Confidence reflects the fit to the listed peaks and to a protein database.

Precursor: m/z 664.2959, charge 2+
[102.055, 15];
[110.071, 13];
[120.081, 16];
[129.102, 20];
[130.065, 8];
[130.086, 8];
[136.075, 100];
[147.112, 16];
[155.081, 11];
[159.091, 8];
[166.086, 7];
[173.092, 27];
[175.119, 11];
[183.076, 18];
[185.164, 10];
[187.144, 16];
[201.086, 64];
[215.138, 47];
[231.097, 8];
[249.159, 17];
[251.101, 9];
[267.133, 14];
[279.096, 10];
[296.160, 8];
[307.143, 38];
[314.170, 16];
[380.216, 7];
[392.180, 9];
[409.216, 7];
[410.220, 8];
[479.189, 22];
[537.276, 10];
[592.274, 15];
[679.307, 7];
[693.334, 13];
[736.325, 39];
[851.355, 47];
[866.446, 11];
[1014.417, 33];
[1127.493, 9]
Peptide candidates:
* EALYDGSLGDC(cam)K 99%
Mods: carbamidomethylation on C11
Molecular formula: C55H86N14O22S
Error: +0.8 ppm
Intensity explained: 64%
From protein: N-alpha-acetyltransferase 15, NatA auxiliary subunit (NAA15, Q9BXJ9)
Taxon: Homo sapiens
Precursor neutral mass: 1326.577 Da
Order not shown by the fragments: E1-A2, D5-G6, G9-D10
Identified fragments: 147.112: y1 | 307.143: y2 | 479.189: y4 | 592.274: y5 | 679.307: y6 | 851.355: y8 | 1014.417: y9 | 1127.493: y10 | 201.086: b2 | 314.170: b3 | 129.102: y1-H2O | 130.086: y1-NH3 | 183.076: b2-H2O | 296.160: b3-H2O | 102.055: a1 | 173.092: a2 | 251.101: int. YD-CO | 279.096: int. YD | 392.180: int. LYD | 136.075: Y immonium

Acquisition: Material from Homo sapiens was analysed. Experimental condition: strain: K562; treatment: none (nuclear proteome); extract: nuclear extract, FASP digest; method: label-free, SAX fractionation; fraction: SAX pH 6. Fragmentation = HCD.